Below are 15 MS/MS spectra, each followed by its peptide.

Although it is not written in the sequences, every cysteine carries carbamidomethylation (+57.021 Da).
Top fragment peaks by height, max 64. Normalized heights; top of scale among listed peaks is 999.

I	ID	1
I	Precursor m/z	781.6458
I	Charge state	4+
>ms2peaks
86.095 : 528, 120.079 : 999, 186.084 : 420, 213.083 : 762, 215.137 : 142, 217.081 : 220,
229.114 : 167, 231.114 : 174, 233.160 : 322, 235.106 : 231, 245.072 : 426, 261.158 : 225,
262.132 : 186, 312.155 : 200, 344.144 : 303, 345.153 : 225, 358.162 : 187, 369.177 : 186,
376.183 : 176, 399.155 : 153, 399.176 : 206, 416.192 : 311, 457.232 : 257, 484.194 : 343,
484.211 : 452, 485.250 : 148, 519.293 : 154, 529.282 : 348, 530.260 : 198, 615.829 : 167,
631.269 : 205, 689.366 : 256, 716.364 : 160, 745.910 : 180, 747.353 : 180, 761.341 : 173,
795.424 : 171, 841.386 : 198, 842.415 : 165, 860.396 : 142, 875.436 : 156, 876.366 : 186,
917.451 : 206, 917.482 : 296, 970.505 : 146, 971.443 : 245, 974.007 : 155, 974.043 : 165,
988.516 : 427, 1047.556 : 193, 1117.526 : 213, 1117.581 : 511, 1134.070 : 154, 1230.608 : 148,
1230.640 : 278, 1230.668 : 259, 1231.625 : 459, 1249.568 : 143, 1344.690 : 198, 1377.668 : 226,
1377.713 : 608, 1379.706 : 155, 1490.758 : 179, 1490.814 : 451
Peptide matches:
* ANFTLPDVGDFLDEVLFIELQREEADK (fairly high, 90%)
Calculated mass: 3122.5448 Da | Precursor mass error: +3.0 ppm
Ions assigned: 120.079 is immonium F, 1377.713 is y11, 86.095 is immonium L/I, 1231.625 is y21-H2O++, 484.211 is PDVGD internal, 988.516 is y8, 186.084 is b2, 529.282 is b5-H2O, 416.192 is b4-H2O, 1230.640 is y10, 457.232 is LDEV internal, 689.366 is y11++, 917.451 is y15++, 312.155 is PDV internal, 530.260 is b5-NH3, 1047.556 is y17++, 358.162 is LDE internal, 369.177 is PDVG internal, 745.910 is y12++, 747.353 is y6, 1490.758 is y12, 795.424 is y13++, 615.829 is y10++, 875.436 is y7, 974.007 is y16++, 970.505 is y8-H2O

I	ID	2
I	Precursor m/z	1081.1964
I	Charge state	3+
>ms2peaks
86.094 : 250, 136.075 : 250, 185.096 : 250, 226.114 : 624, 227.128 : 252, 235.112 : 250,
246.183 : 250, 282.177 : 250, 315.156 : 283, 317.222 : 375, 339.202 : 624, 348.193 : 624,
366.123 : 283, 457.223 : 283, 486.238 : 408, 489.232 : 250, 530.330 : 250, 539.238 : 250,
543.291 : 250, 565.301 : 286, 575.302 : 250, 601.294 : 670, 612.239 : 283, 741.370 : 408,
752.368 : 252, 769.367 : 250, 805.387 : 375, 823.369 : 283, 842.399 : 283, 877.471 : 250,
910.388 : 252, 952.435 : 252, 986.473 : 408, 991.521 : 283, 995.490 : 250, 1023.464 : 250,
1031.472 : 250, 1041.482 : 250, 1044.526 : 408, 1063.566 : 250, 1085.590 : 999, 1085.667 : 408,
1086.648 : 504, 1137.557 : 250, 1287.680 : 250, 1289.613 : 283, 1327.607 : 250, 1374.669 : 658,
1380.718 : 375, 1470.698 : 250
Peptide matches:
* YIAYSDGASILPQLFDLSSDPDELTNVAVK (fairly high, 90%)
Calculated mass: 3240.6078 Da | Precursor mass error: -12.5 ppm
Ions assigned: 1085.590 is y10, 1374.669 is y13, 339.202 is LPQ internal, 348.193 is b3, 1044.526 is y19++, 317.222 is y3, 823.369 is b8-H2O, 910.388 is b9-H2O, 86.094 is immonium L/I, 136.075 is immonium Y, 246.183 is y2, 530.330 is y5, 543.291 is y10++, 1023.464 is b10-H2O, 1041.482 is b10

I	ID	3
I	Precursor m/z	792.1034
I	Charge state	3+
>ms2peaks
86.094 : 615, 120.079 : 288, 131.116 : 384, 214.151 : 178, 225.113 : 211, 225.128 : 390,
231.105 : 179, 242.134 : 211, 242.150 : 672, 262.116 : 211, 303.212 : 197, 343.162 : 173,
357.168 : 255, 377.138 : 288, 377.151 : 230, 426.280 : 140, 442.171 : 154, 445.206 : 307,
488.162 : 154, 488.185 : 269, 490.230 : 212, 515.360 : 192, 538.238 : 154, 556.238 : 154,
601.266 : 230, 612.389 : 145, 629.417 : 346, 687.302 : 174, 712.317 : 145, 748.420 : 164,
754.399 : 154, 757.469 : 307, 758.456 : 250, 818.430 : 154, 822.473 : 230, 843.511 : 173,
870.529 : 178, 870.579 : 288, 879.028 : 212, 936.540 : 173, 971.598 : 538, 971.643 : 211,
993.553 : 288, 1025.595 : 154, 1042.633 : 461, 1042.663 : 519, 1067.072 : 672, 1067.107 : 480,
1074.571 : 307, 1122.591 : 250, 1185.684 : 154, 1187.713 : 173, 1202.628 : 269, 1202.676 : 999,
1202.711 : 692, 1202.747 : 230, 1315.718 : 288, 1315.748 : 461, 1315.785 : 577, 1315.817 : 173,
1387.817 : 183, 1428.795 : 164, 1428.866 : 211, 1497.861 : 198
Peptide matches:
* IQFNDLQSLLCATLQNVLRK (high, 99%)
Calculated mass: 2373.2839 Da | Precursor mass error: +1.9 ppm
Ions assigned: 1202.676 is y10, 242.150 is b2, 1067.072 is y18++, 86.094 is immonium L/I, 971.598 is y8, 1042.633 is y9, 1315.748 is y11, 225.128 is b2-NH3, 629.417 is y5, 757.469 is y6, 120.079 is immonium F, 993.553 is y17++, 1122.591 is y19-NH3++, 601.266 is b5-NH3, 822.473 is y14++, 490.230 is FNDL internal, 1497.861 is y13-H2O, 303.212 is y2, 515.360 is y4, 214.151 is a2, 343.162 is NDL internal, 936.540 is y16++, 1025.595 is y9-NH3, 612.389 is y5-NH3

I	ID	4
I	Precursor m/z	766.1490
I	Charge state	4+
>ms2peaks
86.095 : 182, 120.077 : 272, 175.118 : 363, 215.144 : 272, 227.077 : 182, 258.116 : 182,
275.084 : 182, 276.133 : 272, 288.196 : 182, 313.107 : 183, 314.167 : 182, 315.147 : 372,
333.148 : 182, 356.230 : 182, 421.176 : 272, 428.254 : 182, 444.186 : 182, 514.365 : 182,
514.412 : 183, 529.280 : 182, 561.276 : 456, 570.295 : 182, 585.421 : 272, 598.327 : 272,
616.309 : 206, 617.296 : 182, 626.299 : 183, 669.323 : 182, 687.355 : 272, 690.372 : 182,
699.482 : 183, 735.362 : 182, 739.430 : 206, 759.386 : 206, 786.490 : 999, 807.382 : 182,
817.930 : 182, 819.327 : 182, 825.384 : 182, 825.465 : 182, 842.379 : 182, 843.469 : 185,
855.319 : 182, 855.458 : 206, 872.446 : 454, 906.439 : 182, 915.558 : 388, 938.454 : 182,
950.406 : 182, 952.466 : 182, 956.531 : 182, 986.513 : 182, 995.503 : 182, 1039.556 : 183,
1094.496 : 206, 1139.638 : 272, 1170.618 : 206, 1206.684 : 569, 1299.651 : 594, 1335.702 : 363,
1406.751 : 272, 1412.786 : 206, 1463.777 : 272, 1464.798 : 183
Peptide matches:
* FQLGDPTLNALEIWGAEYQESNALLLR (fairly high, 90%)
Calculated mass: 3060.5557 Da | Precursor mass error: +3.7 ppm
Ions assigned: 786.490 is y7, 1299.651 is b12, 561.276 is b5, 872.446 is b8, 315.147 is WGA internal, 175.118 is y1, 1335.702 is y11, 276.133 is b2, 421.176 is EYQ internal, 585.421 is y5, 1406.751 is y12, 1463.777 is y13, 759.386 is b7, 1170.618 is b11, 86.095 is immonium L/I, 514.365 is y4, 986.513 is b9

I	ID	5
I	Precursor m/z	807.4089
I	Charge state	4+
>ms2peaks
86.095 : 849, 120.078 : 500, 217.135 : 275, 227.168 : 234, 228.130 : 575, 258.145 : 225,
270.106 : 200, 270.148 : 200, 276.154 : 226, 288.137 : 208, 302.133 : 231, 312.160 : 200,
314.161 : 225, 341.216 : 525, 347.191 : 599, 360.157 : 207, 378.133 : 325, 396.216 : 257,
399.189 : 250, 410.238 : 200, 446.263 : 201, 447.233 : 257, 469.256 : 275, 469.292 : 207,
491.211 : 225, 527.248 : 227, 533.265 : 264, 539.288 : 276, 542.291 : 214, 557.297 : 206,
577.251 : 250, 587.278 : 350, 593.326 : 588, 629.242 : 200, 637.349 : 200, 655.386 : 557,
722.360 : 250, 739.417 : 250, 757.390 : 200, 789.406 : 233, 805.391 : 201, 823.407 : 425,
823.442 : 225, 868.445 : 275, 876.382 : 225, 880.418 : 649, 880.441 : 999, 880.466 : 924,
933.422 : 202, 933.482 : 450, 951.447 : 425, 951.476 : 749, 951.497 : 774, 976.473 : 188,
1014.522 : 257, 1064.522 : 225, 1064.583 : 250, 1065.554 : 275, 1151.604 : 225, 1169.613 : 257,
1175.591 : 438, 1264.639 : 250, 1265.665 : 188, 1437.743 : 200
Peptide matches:
* LNLQSVTEQSSLDDFLATAELAGTEFVAEK (fairly high, 90%)
Calculated mass: 3225.5929 Da | Precursor mass error: +4.2 ppm
Ions assigned: 880.441 is y8, 86.095 is immonium L/I, 951.476 is y9, 347.191 is y3, 593.326 is y5, 228.130 is b2, 655.386 is b6, 341.216 is b3, 933.482 is y9-H2O, 1175.591 is y11-H2O, 823.407 is y7, 539.288 is b5-NH3, 868.445 is b8-NH3, 722.360 is y6, 1264.639 is y12, 302.133 is TAE internal, 276.154 is y2, 258.145 is y2-H2O, 491.211 is LDDF internal, 446.263 is y4

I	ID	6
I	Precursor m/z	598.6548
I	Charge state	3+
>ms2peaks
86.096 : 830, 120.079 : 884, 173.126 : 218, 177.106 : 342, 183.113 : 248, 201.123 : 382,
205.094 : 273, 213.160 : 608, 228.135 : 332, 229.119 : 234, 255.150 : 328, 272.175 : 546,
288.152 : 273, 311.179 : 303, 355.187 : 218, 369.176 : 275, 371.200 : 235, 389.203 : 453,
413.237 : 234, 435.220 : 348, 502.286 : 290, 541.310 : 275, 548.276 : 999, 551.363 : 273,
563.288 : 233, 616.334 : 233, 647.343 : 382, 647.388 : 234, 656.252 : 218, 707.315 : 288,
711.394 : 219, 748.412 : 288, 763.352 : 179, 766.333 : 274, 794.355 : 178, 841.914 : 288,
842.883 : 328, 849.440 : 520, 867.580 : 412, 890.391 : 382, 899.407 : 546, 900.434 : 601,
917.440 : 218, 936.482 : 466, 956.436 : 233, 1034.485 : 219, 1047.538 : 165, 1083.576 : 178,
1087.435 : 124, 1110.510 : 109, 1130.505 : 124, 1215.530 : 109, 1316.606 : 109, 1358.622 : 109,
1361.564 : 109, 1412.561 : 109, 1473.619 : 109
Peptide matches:
* WLLQGIFSTTVLCQK (fairly high, 90%)
Calculated mass: 1792.9546 Da | Precursor mass error: -6.7 ppm
Ions assigned: 548.276 is y4, 120.079 is immonium F, 86.096 is immonium L/I, 272.175 is a2, 849.440 is y7, 936.482 is y8, 389.203 is STTV internal, 647.343 is y5, 748.412 is y6, 541.310 is b4

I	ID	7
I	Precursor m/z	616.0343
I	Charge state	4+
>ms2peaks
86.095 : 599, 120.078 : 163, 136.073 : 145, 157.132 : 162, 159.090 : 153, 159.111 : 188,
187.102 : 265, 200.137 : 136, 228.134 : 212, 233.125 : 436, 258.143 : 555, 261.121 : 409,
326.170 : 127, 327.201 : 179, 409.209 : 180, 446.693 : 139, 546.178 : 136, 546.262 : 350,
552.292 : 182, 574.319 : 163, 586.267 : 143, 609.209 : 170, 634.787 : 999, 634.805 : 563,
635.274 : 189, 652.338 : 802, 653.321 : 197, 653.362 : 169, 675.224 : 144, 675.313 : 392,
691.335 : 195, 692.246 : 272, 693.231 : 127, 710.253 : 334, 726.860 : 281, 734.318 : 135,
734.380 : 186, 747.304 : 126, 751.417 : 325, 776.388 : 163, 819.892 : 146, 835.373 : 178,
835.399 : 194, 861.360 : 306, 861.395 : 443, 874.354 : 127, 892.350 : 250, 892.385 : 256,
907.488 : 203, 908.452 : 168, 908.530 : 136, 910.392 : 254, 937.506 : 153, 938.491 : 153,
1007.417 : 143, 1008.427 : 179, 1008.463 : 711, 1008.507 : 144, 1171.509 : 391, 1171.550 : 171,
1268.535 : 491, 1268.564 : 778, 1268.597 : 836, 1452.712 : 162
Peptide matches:
* YSNEDTLSVALPYFWEHFDK (high, 99%)
Calculated mass: 2460.1274 Da | Precursor mass error: -7.8 ppm
Ions assigned: 634.787 is y9++, 1268.564 is y9, 1008.463 is y7, 86.095 is immonium L/I, 861.395 is y6, 675.313 is y5, 1171.509 is y8, 546.262 is y4, 710.253 is b6, 726.860 is y11++, 692.246 is b6-H2O, 892.385 is b8-H2O, 910.392 is b8, 691.335 is y10++, 409.209 is y3, 609.209 is b5, 776.388 is y12++, 120.078 is immonium F, 1452.712 is y11, 159.090 is immonium W, 819.892 is y13++, 136.073 is immonium Y, 586.267 is y8++, 693.231 is b6-NH3

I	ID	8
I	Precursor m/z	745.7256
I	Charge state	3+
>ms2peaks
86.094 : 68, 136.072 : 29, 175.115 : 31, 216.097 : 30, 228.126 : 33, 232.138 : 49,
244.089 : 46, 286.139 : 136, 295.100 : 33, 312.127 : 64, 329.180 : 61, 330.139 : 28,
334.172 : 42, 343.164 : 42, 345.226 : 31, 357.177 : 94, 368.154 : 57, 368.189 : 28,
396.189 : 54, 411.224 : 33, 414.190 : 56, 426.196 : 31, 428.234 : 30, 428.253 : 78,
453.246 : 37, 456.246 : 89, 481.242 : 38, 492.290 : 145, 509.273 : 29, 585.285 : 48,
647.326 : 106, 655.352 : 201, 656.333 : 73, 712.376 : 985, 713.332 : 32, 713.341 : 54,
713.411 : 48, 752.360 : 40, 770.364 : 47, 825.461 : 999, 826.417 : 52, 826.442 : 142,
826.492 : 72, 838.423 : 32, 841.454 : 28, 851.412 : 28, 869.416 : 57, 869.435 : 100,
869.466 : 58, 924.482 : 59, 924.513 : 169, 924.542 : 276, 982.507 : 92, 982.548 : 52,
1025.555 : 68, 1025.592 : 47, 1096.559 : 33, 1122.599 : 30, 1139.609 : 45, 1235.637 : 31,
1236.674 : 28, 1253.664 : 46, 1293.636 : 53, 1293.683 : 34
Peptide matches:
* LGDAVEQGVINNTVLGYFIGR (high, 99%)
Calculated mass: 2234.1695 Da | Precursor mass error: -6.5 ppm
Ions assigned: 825.461 is y7, 712.376 is y6, 924.542 is y8, 655.352 is y5, 492.290 is y4, 286.139 is b3, 869.435 is b9, 357.177 is b4, 982.507 is b10, 456.246 is b5, 86.094 is immonium L/I, 312.127 is NNT-H2O internal, 329.180 is a4, 713.341 is b7, 1293.636 is b13-H2O, 232.138 is y2, 585.285 is b6, 770.364 is b8, 1025.592 is y9, 1253.664 is y11, 1139.609 is y10, 334.172 is LGY internal, 752.360 is b8-H2O, 481.242 is LGYF internal, 1096.559 is b11, 345.226 is y3, 1235.637 is y11-H2O, 1122.599 is y10-NH3, 216.097 is NT internal, 330.139 is NNT internal, 851.412 is b9-H2O

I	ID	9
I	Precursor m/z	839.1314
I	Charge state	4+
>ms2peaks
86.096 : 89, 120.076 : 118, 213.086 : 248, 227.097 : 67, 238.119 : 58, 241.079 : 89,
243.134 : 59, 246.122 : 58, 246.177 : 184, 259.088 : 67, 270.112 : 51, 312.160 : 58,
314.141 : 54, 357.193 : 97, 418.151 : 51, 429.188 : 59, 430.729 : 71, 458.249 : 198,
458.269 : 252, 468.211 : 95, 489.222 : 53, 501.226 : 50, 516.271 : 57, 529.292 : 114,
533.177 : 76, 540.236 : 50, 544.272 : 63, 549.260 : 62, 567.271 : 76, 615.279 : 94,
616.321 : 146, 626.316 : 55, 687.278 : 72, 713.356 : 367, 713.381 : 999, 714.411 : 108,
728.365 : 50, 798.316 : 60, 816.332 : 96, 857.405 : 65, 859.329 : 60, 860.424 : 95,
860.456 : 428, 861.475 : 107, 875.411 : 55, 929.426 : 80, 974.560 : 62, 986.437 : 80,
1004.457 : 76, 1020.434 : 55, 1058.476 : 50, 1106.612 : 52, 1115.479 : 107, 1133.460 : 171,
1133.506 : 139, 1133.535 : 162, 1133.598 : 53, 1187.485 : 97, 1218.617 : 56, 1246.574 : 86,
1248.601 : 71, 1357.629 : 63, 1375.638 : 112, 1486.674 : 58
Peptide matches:
* IGFPETTEEELEEIASENSDCIFPSAPDVK (fairly high, 90%)
Calculated mass: 3352.5181 Da | Precursor mass error: -6.4 ppm
Ions assigned: 713.381 is y7, 860.456 is y8, 458.269 is y4, 213.086 is PD internal, 246.177 is y2, 616.321 is y6, 1133.506 is b10, 529.292 is y5, 1375.638 is b12, 1115.479 is b10-H2O, 357.193 is y7++, 468.211 is PSAPD internal, 86.096 is immonium L/I, 1246.574 is b11, 986.437 is b9-H2O, 1004.457 is b9, 687.278 is PETTEE internal, 430.729 is y8++, 1248.601 is y11, 857.405 is b8-H2O, 1357.629 is b12-H2O, 544.272 is b5, 243.134 is EL internal, 1486.674 is b13-H2O, 875.411 is b8, 728.365 is b7-H2O

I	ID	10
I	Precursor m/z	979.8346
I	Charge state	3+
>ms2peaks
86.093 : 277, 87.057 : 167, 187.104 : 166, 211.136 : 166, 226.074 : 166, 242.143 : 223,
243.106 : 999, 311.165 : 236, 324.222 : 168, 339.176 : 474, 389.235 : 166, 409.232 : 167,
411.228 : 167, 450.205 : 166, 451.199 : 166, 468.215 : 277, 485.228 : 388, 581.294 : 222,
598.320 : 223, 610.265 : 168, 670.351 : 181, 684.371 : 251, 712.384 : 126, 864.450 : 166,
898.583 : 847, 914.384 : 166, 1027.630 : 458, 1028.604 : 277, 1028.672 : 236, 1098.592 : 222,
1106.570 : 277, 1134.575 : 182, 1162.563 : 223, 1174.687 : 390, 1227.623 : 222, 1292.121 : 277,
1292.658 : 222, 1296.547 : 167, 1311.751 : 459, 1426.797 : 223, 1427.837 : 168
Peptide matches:
* NQLEIQNLQEDWDHFEPLLSSLLR (fairly high, 90%)
Calculated mass: 2936.4668 Da | Precursor mass error: +5.1 ppm
Ions assigned: 243.106 is b2, 898.583 is y8, 1311.751 is y11, 1027.630 is y9, 1174.687 is y10, 485.228 is b4, 86.093 is immonium L/I, 468.215 is b4-NH3, 1106.570 is y18++, 598.320 is b5, 1426.797 is y12, 581.294 is b5-NH3, 87.057 is a1, 864.450 is y14++

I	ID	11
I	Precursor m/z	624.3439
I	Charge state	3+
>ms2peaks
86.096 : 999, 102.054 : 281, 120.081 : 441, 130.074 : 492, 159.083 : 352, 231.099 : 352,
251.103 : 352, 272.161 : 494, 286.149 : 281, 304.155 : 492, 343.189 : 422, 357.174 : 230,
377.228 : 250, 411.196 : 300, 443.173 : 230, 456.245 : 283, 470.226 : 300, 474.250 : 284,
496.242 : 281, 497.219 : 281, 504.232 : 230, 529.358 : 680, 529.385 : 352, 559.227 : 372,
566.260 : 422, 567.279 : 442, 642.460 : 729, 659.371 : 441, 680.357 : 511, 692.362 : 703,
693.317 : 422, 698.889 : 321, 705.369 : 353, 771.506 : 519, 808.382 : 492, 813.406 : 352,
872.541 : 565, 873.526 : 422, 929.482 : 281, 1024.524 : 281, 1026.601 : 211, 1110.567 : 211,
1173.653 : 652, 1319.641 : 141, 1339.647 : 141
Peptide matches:
* SALANQIDWTEIGLIVK (fairly high, 90%)
Calculated mass: 1870.0200 Da | Precursor mass error: -5.4 ppm
Ions assigned: 86.096 is immonium L/I, 642.460 is y6, 1173.653 is y10, 872.541 is y8, 771.506 is y7, 272.161 is b3, 567.279 is b6-H2O, 813.406 is b8, 698.889 is y12-H2O++, 102.054 is immonium E

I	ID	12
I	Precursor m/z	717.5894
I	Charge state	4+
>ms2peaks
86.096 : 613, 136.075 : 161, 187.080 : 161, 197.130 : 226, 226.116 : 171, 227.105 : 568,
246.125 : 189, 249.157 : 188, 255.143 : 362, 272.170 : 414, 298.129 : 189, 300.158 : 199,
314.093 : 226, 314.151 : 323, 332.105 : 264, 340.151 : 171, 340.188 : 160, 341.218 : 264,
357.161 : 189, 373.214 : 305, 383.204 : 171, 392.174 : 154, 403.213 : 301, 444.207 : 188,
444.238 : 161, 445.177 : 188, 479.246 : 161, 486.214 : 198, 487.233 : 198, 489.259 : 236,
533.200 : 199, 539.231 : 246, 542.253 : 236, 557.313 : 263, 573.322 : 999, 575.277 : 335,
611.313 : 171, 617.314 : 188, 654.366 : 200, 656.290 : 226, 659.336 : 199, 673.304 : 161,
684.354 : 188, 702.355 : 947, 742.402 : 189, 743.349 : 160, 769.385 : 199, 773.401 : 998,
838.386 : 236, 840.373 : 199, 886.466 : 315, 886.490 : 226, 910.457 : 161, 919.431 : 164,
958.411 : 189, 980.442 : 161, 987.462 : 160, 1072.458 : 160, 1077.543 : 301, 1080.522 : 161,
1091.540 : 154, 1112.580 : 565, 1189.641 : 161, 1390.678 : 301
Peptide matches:
* DSEMGQQSLLFQIDYPEIAEGIMPR (fairly high, 90%)
Calculated mass: 2866.3517 Da | Precursor mass error: -8.1 ppm
Ions assigned: 573.322 is y5, 773.401 is y7, 702.355 is y6, 86.096 is immonium L/I, 227.105 is PE internal, 1112.580 is y10, 272.170 is y2, 255.143 is y2-NH3, 1390.678 is y12, 403.213 is y3, 332.105 is b3, 314.093 is b3-H2O, 886.490 is y8, 300.158 is EGI internal, 958.411 is b9-H2O, 684.354 is y6-H2O, 136.075 is immonium Y, 340.188 is PEI internal, 1072.458 is b10-NH3

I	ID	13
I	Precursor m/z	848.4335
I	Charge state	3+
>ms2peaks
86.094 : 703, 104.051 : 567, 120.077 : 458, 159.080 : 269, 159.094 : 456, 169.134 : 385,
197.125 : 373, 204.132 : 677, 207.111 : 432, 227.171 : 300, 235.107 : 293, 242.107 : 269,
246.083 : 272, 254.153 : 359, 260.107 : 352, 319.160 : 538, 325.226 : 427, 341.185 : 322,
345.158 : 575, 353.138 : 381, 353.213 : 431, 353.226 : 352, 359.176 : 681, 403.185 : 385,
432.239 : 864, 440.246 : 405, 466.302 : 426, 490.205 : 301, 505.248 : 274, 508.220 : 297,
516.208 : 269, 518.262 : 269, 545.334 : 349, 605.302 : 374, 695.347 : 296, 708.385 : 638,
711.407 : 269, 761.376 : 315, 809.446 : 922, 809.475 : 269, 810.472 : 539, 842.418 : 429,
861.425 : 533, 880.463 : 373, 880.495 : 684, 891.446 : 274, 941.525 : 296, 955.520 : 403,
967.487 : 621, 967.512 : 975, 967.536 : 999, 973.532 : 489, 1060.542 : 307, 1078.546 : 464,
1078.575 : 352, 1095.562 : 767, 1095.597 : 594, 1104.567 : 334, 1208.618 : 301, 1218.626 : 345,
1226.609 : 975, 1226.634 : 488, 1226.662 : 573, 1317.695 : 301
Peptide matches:
* FSWSPVGVLMNVMQSATYLLDGK (high, 99%)
Calculated mass: 2542.2600 Da | Precursor mass error: +7.3 ppm
Ions assigned: 967.512 is y9, 1226.609 is y11, 809.446 is y7, 432.239 is y4, 1095.562 is y10, 86.094 is immonium L/I, 359.176 is LMN internal, 204.132 is y2, 708.385 is y6, 345.158 is MNV internal, 104.051 is immonium M, 319.160 is y3, 973.532 is b9, 1078.546 is y10-NH3, 159.094 is immonium W, 207.111 is a2, 842.418 is y15++, 466.302 is PVGVL internal, 955.520 is b9-H2O, 605.302 is y11-NH3++, 880.463 is y8, 260.107 is MQ internal, 545.334 is y5, 1104.567 is b10, 761.376 is b7, 490.205 is b4-H2O, 1208.618 is y11-H2O, 508.220 is b4, 235.107 is b2

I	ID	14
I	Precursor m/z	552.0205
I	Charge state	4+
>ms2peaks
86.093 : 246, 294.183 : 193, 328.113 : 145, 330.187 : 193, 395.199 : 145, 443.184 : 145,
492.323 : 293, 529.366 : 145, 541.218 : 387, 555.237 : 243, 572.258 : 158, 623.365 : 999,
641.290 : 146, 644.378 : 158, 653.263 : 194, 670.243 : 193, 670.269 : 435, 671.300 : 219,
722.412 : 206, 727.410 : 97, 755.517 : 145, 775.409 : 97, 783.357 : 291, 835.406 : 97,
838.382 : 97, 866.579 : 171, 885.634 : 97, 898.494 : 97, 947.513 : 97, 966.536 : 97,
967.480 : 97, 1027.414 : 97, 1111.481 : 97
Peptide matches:
* NPEEAELEDTLNQVMVVFK (fairly high, 90%)
Calculated mass: 2204.0671 Da | Precursor mass error: -6.4 ppm
Ions assigned: 623.365 is y5, 670.269 is b6, 541.218 is b5, 492.323 is y4, 783.357 is b7, 294.183 is y2, 330.187 is VMV internal, 947.513 is y8-NH3, 1027.414 is b9

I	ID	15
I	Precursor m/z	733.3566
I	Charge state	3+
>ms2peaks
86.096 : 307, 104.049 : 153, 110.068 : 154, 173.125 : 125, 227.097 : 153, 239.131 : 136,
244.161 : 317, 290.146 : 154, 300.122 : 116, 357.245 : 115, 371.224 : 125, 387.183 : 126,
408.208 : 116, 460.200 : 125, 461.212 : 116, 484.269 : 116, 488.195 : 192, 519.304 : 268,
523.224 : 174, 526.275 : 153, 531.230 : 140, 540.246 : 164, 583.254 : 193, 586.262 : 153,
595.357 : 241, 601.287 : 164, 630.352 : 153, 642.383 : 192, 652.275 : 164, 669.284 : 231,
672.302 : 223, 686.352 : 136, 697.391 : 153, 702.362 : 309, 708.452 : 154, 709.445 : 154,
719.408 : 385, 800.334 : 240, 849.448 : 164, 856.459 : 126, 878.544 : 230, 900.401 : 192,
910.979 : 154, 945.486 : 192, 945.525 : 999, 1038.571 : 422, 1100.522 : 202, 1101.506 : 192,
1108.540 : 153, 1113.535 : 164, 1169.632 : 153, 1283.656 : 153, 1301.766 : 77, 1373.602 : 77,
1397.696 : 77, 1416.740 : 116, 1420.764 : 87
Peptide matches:
* TSDSPIWQNMCGLLSIFTK (fairly high, 90%)
Calculated mass: 2197.0548 Da | Precursor mass error: -3.1 ppm
Ions assigned: 1038.571 is y9, 86.096 is immonium L/I, 878.544 is y8, 601.287 is b6, 1283.656 is y11

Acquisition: The analysed material came from Homo sapiens. Digest: trypsin. Spectra were acquired on TripleTOF 5600.